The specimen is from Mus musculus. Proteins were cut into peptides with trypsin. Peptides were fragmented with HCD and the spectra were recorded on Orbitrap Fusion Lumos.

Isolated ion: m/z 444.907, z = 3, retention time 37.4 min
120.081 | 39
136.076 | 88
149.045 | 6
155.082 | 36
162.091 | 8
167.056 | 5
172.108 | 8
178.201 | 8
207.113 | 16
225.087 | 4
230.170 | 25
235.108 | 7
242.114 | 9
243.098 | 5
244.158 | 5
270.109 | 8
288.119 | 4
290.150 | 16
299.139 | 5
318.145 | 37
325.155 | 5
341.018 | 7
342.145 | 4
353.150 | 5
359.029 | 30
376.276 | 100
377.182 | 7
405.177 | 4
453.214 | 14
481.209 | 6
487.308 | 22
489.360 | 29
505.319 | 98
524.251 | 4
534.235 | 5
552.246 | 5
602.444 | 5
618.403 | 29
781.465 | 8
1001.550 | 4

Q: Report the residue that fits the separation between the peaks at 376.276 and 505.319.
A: The peaks are 129.043 apart, matching glutamate (E) with residue mass 129.043.

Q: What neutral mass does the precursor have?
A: It comes to 1331.699 Da, via (m/z − 1.00728) × 3.

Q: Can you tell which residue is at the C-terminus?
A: Lysine (K)

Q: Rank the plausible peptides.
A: FSPGYYLEK[+229.1629]
Estimated confidence: near certain, 99%

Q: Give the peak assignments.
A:
376.276	y1
505.319	y2
618.403	y3
781.465	y4
1001.550	y6
235.108	b2
552.246	b5
487.308	y2-H2O
244.158	y2-H2O^2
534.235	b5-H2O
207.113	a2
524.251	a5
155.082	internal PG
242.114	internal SPG
318.145	internal PGY
405.177	internal SPGY
481.209	internal PGYY
120.081	imm. F
136.076	imm. Y
230.170	tag ion

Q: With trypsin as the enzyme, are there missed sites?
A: No missed sites.

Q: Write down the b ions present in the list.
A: b2 and b5.

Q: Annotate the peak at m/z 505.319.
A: The peak at m/z 505.319 comes from y2, that is, the last 2 residues (EK), charge 1+.